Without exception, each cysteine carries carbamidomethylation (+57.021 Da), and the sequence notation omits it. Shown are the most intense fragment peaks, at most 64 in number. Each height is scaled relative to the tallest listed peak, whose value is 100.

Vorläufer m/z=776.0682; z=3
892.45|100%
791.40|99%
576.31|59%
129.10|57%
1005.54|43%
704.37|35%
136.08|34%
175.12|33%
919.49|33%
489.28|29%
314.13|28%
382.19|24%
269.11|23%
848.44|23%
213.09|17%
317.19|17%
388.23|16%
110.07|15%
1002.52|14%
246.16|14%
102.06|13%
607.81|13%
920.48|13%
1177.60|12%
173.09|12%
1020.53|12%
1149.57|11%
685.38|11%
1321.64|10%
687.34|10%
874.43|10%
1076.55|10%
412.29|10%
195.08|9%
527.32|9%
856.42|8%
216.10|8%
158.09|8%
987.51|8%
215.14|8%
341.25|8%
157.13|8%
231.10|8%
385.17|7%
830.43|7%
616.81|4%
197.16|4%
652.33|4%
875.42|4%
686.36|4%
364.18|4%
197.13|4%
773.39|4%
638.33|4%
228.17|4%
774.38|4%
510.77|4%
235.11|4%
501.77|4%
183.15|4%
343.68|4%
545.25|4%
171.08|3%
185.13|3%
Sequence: KVLADGTYATETALTSQSTAAAR
Chance of being right: 0.99
Monoisotopic mass: 2325.1812 Da
Mass error: +0.7 ppm
Intensity explained: 79%
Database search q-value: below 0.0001
Precursor neutral mass: 2325.183 Da
Peak assignments:
892.45|100% [y9]
791.40|99% [y8]
576.31|59% [y6]
129.10|57% [none]
1005.54|43% [y10]
704.37|35% [y7]
136.08|34% [immonium Y]
175.12|33% [y1]
919.49|33% [b9]
489.28|29% [y5]
314.13|28% [none]
382.19|24% [none]
269.11|23% [none]
848.44|23% [b8]
213.09|17% [TE-H2O internal]
317.19|17% [y3]
388.23|16% [y4]
110.07|15% [none]
1002.52|14% [b10-H2O]
246.16|14% [y2]
102.06|13% [immonium E]
607.81|13% [none]
920.48|13% [none]
1177.60|12% [y12]
173.09|12% [AT internal]
1020.53|12% [b10]
1149.57|11% [b11]
685.38|11% [b7]
1321.64|10% [b13]
687.34|10% [y7-NH3]
874.43|10% [y9-H2O]
1076.55|10% [y11]
412.29|10% [b4]
195.08|9% [none]
527.32|9% [b5]
856.42|8% [none]
216.10|8% [SQ internal]
158.09|8% [y1-NH3]
987.51|8% [y10-H2O]
215.14|8% [LT internal]
341.25|8% [b3]
157.13|8% [LA-CO internal]
231.10|8% [TE internal]
385.17|7% [none]
830.43|7% [b8-H2O]
616.81|4% [b12-H2O(2+)]
197.16|4% [none]
652.33|4% [b13-H2O(2+)]
875.42|4% [y9-NH3]
686.36|4% [y7-H2O]
364.18|4% [none]
197.13|4% [LT-H2O internal]
773.39|4% [y8-H2O]
638.33|4% [none]
228.17|4% [b2]
774.38|4% [y8-NH3]
510.77|4% [b10(2+)]
235.11|4% [YA internal]
501.77|4% [b10-H2O(2+)]
183.15|4% [none]
343.68|4% [y7-H2O(2+)]
545.25|4% [none]
171.08|3% [none]
185.13|3% [LA internal]

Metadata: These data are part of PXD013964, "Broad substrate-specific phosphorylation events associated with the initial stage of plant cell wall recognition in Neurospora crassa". This sample is of Neurospora crassa origin. Sample conditions: strain: FGSC 2489; genotype: wild type; medium: Vogel's salts, pre-grown on 2% sucrose; treatment: D-galacturonic acid + L-rhamnose; dose: 1 mM each; time: 2 minute. enzyme=trypsin. Spectrometer: Q Exactive.